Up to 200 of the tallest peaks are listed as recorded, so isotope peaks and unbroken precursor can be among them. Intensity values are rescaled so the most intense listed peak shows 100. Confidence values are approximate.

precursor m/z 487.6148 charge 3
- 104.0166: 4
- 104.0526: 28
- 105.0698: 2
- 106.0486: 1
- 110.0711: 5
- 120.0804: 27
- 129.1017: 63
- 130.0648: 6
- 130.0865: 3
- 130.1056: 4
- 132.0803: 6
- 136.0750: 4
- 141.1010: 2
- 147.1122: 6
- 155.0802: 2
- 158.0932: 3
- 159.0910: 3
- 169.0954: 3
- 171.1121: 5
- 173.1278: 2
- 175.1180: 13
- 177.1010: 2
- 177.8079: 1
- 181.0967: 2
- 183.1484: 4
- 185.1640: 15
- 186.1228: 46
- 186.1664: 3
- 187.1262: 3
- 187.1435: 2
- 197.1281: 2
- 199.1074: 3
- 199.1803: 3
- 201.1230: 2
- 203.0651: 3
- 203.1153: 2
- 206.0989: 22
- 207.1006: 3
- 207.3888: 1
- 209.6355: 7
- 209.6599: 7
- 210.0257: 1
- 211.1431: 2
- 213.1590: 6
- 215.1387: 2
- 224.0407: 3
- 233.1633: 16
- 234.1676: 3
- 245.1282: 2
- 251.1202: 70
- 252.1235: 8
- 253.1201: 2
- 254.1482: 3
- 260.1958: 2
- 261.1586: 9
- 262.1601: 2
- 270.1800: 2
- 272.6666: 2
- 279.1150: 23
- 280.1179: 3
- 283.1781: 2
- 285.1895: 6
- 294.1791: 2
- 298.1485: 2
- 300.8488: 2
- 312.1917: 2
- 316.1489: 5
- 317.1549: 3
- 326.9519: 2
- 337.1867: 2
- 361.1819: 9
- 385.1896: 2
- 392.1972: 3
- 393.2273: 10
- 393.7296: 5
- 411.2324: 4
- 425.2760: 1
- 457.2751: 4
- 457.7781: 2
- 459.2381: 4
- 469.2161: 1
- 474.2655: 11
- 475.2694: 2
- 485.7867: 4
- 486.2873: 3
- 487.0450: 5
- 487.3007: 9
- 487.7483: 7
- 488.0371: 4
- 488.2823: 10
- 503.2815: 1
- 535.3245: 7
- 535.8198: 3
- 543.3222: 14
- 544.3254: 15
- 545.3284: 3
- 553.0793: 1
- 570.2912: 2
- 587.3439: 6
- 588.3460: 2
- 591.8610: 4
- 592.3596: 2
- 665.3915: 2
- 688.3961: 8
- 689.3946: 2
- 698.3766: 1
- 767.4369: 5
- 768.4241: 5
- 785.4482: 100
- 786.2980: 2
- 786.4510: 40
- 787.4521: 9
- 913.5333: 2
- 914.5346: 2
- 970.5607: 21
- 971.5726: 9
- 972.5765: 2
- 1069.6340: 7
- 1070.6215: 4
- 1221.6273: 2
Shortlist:
1. MFIVGKPTILGER (confidence 99%)
Modified residues: none
Matched intensity: 66%
Backbone bonds with an ion: 11 of 12
Observed mass: 1459.823 Da
Ions assigned: 785.45 y(7), 251.12 a(2), 186.12 internal-GK, 786.45 y(7) isotope, 104.05 imm(M), 120.08 imm(F), 279.12 b(2), 970.56 y(9), 233.16 internal-FI-CO, 185.16 internal-IV-CO, 175.12 y(1), 474.27 y(4), 393.23 y(7) 2+, 971.57 y(9) isotope, 787.45 y(7) 2nd isotope, 361.18 y(3), 261.16 internal-FI, 688.40 y(6), 252.12 a(2) isotope, 1069.63 y(10), 535.32 y(10) 2+, 285.19 internal-VGK, 587.34 y(5), 213.16 internal-IV, 171.11 internal-LG, 393.73 y(7) 2+ isotope, 768.42 y(7)-NH3, 767.44 y(7)-H2O, 485.79 y(9) 2+, 591.86 y(11) 2+, 457.28 y(8) 2+, 199.11 internal-PT, 486.29 y(9) 2+ isotope, 187.13 internal-GK isotope, 158.09 y(1)-NH3, 186.17 internal-IV-CO isotope, 392.20 b(3), 234.17 internal-FI-CO isotope, 280.12 b(2) isotope, 457.78 y(8) 2+ isotope, 294.18 y(5) 2+, 312.19 internal-PTI, 913.53 y(8), 665.39 y(12) 2+, 215.14 internal-TI, 689.39 y(6) isotope, 197.13 internal-TI-H2O, 181.10 y(3) 2+, 475.27 y(4) isotope, 588.35 y(5) isotope, 972.58 y(9) 2nd isotope, 270.18 internal-IVG, 187.14 internal-TI-CO, 262.16 internal-FI isotope, 592.36 y(11) 2+ isotope, 914.53 y(8) isotope, 425.28 internal-PTIL

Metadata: Proteins were digested with trypsin. Data were collected on Q Exactive HF.